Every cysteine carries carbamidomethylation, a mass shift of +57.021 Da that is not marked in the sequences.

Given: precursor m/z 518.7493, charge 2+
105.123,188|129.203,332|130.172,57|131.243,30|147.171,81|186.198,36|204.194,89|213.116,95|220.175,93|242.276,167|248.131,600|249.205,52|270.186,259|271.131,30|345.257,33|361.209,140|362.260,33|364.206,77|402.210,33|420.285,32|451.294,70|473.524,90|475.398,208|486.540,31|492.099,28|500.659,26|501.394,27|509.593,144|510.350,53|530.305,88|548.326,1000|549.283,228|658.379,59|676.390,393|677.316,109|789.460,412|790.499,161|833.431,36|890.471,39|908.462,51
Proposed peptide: SCLKPSCGK
ID confidence: possible, 60%
Precursor neutral mass: 1035.484 Da
Peak identities: none made

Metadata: The sample: run type: standard. Fragmentation technique: HCD. Material: synthetic peptides.